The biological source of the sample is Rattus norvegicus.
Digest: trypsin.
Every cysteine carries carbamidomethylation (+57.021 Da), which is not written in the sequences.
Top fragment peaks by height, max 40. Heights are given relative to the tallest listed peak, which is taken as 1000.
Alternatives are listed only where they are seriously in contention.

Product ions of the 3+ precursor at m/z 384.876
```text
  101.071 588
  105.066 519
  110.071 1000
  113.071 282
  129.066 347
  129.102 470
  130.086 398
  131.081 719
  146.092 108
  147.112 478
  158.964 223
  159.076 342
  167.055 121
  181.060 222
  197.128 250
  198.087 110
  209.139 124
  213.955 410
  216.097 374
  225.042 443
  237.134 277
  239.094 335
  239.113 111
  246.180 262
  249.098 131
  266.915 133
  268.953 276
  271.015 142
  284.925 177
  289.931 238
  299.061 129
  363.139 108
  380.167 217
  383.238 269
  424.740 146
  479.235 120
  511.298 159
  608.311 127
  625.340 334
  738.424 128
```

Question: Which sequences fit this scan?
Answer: ASQQINQHVK (99%)

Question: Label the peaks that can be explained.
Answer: Imm-H (110.071); a(2) (131.081); Imm-Q (101.071); y(1) (147.112); y(1)-H2O (129.102); y(1)-NH3 (130.086); b(2) (159.076); y(5) (625.340); y(3) (383.238); y(2) (246.180); internal-NQH (380.167); y(4) (511.298); y(6) (738.424); y(5)-NH3 (608.311); internal-NQHV (479.235)